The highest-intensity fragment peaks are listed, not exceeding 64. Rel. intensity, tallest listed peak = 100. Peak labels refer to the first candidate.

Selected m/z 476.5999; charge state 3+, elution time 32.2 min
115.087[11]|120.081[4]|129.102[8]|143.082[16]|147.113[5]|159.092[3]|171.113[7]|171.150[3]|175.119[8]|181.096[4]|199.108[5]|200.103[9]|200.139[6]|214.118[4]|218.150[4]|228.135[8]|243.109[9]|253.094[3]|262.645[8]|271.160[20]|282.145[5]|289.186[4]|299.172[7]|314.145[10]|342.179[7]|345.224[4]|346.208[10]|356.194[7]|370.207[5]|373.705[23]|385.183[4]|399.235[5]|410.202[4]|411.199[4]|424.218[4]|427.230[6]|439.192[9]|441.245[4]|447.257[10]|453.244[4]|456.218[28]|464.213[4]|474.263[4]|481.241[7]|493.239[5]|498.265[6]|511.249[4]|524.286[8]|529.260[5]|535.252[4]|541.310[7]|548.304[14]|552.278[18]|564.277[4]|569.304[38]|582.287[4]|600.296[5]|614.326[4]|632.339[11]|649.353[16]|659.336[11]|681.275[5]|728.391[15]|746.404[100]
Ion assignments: 147.113 -> y1, 218.150 -> y2, 289.186 -> y3, 346.208 -> y4, 447.257 -> y5, 548.304 -> y6, 649.353 -> y7, 746.404 -> y8, 373.705 -> y8++, 143.082 -> b2, 214.118 -> b3, 342.179 -> b4, 456.218 -> b5, 569.304 -> b6, 129.102 -> y1-H2O, 200.139 -> y2-H2O, 728.391 -> y8-H2O, 439.192 -> b5-NH3, 552.278 -> b6-NH3, 115.087 -> a2, 541.310 -> a6, 171.113 -> PT-CO internal, 181.096 -> PT-H2O internal, 199.108 -> PT internal, 200.103 -> AQ internal, 228.135 -> NI internal, 243.109 -> QN internal, 314.145 -> AQN internal, 356.194 -> QNI internal, 385.183 -> AAQN internal, 427.230 -> AQNI internal, 529.260 -> PTTTGA internal
Putative peptide: AAAQNIIPTTTGAAK - firm
Chemical formula: C61H106N18O21 | Calculated monoisotopic mass: 1426.7780 Da | Explained intensity: 70% | Bond coverage: 13 of 14 | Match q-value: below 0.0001

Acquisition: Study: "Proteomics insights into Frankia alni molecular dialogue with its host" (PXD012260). Sample species: Frankia alni ACN14a. The sample: strain: ACN14a. The peptides result from digestion with trypsin. Mass spectrometer used: Q Exactive.